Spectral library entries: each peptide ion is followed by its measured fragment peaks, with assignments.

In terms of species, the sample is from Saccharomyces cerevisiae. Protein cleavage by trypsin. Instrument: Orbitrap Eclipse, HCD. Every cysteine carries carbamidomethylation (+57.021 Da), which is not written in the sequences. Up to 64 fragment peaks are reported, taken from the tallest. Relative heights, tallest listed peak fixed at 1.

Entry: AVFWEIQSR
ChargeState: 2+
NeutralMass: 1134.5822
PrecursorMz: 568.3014
mzs: [110.071,120.081,122.081,126.092,130.065,136.076,143.118,159.092,171.113,175.087,175.120,181.562,184.072,187.087,215.140,229.156,242.151,243.135,246.157,256.203,273.161,274.177,284.010,284.198,306.161,306.696,318.182,334.156,345.215,357.124,390.211,401.200,431.267,454.974,463.199,465.958,478.972,496.990,503.295,504.226,505.756,512.292,529.281,538.285,545.331,553.297,559.296,598.796,612.382,614.327,616.369,632.338,662.291,687.405,711.431,727.411,760.409,761.359,818.417,834.474,848.389,873.445,926.522,965.485]
intensities: [0.11,0.67,0.07,0.74,0.06,0.24,0.53,0.33,0.24,0.16,0.24,0.12,0.07,0.06,0.10,0.07,0.07,0.06,0.13,0.44,0.07,0.07,0.10,0.14,0.20,0.10,0.10,0.19,0.16,0.12,0.16,0.07,0.10,0.06,0.08,0.06,0.08,0.06,0.42,0.09,0.13,0.14,0.07,0.36,0.06,0.06,0.22,0.06,0.27,0.06,0.09,1.00,0.32,0.11,0.08,0.07,0.07,0.10,0.88,0.25,0.06,0.13,0.20,0.71]
ann: [null,"immonium F",null,null,null,null,"a(2)","immonium W","b(2)",null,"y(1)",null,null,null,"int(EI-28)",null,"int(IQ)","int(EI)",null,null,null,null,null,null,"int(FW-28)",null,"b(3)","int(FW)",null,null,"y(3)","y(6)-17^2",null,null,"int(FWE)",null,null,null,"y(4)",null,null,null,null,null,null,null,"precursor-18^2",null,null,"y(5)-18",null,"y(5)",null,null,null,null,null,null,"y(6)",null,null,null,null,"y(7)"]
ID confidence: 99%

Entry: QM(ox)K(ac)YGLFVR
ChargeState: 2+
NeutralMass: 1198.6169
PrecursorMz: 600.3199
mzs: [110.071,120.081,126.092,129.103,136.076,143.118,159.077,171.113,175.120,181.560,181.570,185.165,187.145,191.118,215.140,219.114,235.109,243.135,256.004,263.103,273.030,276.135,284.010,297.031,315.041,358.161,416.263,429.181,435.238,445.222,447.257,454.976,455.208,463.234,471.989,473.218,483.201,491.229,496.994,501.215,509.240,519.224,529.347,535.277,537.234,547.219,559.313,565.229,585.801,586.369,591.312,591.363,697.858,706.863,716.411,754.425,781.387,791.917,827.435,845.452,924.528,932.484,1069.542,1170.592]
intensities: [0.10,1.00,0.88,0.10,0.60,0.16,0.13,0.11,0.40,0.29,0.51,0.21,0.13,0.32,0.16,0.18,0.12,0.12,0.11,0.10,0.11,0.15,0.46,0.11,0.78,0.12,0.28,0.15,0.21,0.12,0.16,0.10,0.17,0.12,0.17,0.56,0.28,0.44,0.21,0.30,0.15,0.58,0.14,0.11,0.38,0.39,0.34,0.36,0.11,0.50,0.30,0.30,0.11,0.15,0.42,0.24,0.18,0.17,0.13,0.16,0.25,0.41,0.22,0.26]
ann: [null,"immonium F","immonium K(ac)-17",null,"immonium Y","immonium K(ac)",null,null,"y(1)",null,null,null,null,null,null,null,null,null,null,null,null,null,null,null,null,null,null,"b(3)-17",null,null,null,null,"b(7)-17^2",null,null,null,null,null,null,null,null,null,null,null,null,null,null,null,null,null,"precursor-18^2","y(5)",null,null,null,"y(6)",null,null,null,null,"y(7)",null,null,null]
ID confidence: 98%

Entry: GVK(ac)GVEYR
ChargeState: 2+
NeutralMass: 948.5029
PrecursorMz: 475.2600
mzs: [101.071,110.071,120.081,126.087,126.091,128.082,129.066,129.102,136.076,141.102,143.118,156.077,157.097,158.093,171.113,174.124,175.119,177.102,181.560,181.570,185.165,187.144,196.145,197.129,199.107,214.156,215.140,224.140,228.135,229.130,235.120,242.151,244.129,249.160,253.130,261.144,298.176,299.208,321.156,327.203,338.183,345.225,347.206,397.215,431.239,431.278,438.248,457.249,457.739,464.958,465.954,467.226,507.232,513.314,566.294,571.229,580.191,610.370,618.159,623.316,670.294,734.294,776.400,793.421]
intensities: [0.05,0.09,0.07,0.05,0.90,0.03,0.03,0.50,0.13,0.03,0.09,0.04,0.08,0.06,0.04,0.04,0.26,0.03,0.21,0.35,0.03,0.34,0.03,0.06,0.03,0.04,0.07,0.03,0.08,0.03,0.03,0.03,0.04,0.03,0.12,0.04,0.03,0.05,0.05,0.13,0.30,0.04,0.05,0.19,0.05,0.04,0.03,0.03,0.03,0.07,0.14,0.14,0.03,0.07,0.11,0.05,0.03,0.04,0.03,1.00,0.06,0.11,0.03,0.67]
ann: [null,null,null,null,"immonium K(ac)-17",null,null,"a(2)","immonium Y",null,"immonium K(ac)",null,"b(2)","y(1)-17",null,null,"y(1)",null,null,null,null,null,null,null,null,null,null,null,"int(K(ac)G)",null,null,"b(5)^2",null,null,null,null,null,"a(3)","y(2)-17","b(3)","y(2)",null,null,"y(6)^2",null,null,null,null,null,null,null,"y(3)",null,null,"y(4)",null,null,null,null,"y(5)",null,null,"y(6)-17","y(6)"]
ID confidence: 99%

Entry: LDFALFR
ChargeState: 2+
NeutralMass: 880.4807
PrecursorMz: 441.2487
mzs: [107.923,109.065,110.071,110.349,116.070,120.081,123.041,126.092,127.074,131.793,133.817,136.076,139.452,140.193,155.653,157.134,157.229,158.093,169.134,175.120,181.562,181.572,183.113,185.093,185.165,191.118,201.124,213.993,219.113,223.095,227.067,227.176,229.119,232.004,263.496,295.153,305.162,306.947,309.167,315.155,322.188,324.121,328.151,334.141,342.130,342.202,352.361,353.196,367.172,376.187,377.195,381.188,418.245,423.204,431.722,435.273,454.974,465.961,506.309,653.378,726.219,768.405]
intensities: [0.02,0.03,0.12,0.03,0.04,0.71,0.04,0.33,0.03,0.03,0.03,0.04,0.04,0.04,0.03,0.06,0.03,0.08,0.23,0.35,0.39,0.20,0.18,0.10,0.04,0.05,0.36,0.06,0.08,0.05,0.14,0.04,0.30,0.05,0.04,0.05,0.13,0.05,0.05,0.04,0.12,0.06,0.05,0.17,0.12,0.06,0.04,0.06,0.05,0.05,0.04,0.05,0.11,0.05,0.14,0.39,0.05,0.07,0.55,1.00,0.05,0.67]
ann: [null,null,null,null,null,"immonium F",null,null,null,null,null,null,null,null,null,null,null,"y(1)-17",null,"y(1)",null,null,null,null,null,"int(FA-28)","a(2)",null,"int(FA)",null,null,null,"b(2)",null,null,null,"y(2)-17",null,null,null,"y(2)",null,null,"int(DFA)",null,null,null,null,null,"b(3)",null,null,"y(3)-17",null,null,"y(3)",null,null,"y(4)","y(5)",null,"y(6)"]
ID confidence: 99%

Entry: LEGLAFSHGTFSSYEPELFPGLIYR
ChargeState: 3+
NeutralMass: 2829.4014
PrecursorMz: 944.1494
mzs: [159.092,175.119,181.567,199.108,215.140,227.104,240.099,243.134,257.125,268.166,284.198,294.953,300.156,306.162,325.188,327.168,334.156,340.187,345.225,359.716,381.251,410.205,428.215,438.272,508.289,523.289,541.299,553.299,602.841,621.372,622.332,718.426,724.363,792.438,803.409,808.458,839.391,865.492,896.442,905.411,905.521,922.428,940.439,978.574,1035.511,1053.523,1091.600,1107.622,1137.588,1146.096,1160.571,1200.592,1204.673,1238.671,1316.634,1317.634,1333.714,1351.755,1452.808,1497.703,1567.825,1626.748,1853.890,1854.925]
intensities: [0.17,0.23,0.49,0.09,0.09,0.25,0.07,0.08,0.08,0.19,0.08,0.25,0.10,0.06,0.10,0.06,0.10,0.20,0.14,0.08,0.05,1.00,0.36,0.14,0.17,0.19,0.18,0.26,0.08,0.06,0.56,0.74,0.09,0.75,0.06,0.05,0.19,0.38,0.06,0.07,0.71,0.20,0.18,0.30,0.11,0.12,0.79,0.10,0.05,0.10,0.06,0.07,0.74,0.85,0.06,0.07,0.06,0.12,0.09,0.06,0.06,0.28,0.06,0.07]
ann: [null,"y(1)",null,null,"a(2)",null,null,"b(2)",null,"int(PGL)","int(GLI)",null,"b(3)",null,null,null,null,"int(PEL)",null,"y(6)^2","int(PGLI)",null,null,null,null,null,null,null,"y(10)^2","y(5)",null,"y(6)",null,null,null,null,null,"y(7)",null,null,null,null,null,"y(8)",null,null,null,"y(9)",null,null,"b(11)","y(21)-18^2","y(10)",null,"b(13)-18","b(13)-18+i","y(11)",null,null,"b(14)",null,"b(15)",null,null]
ID confidence: 98%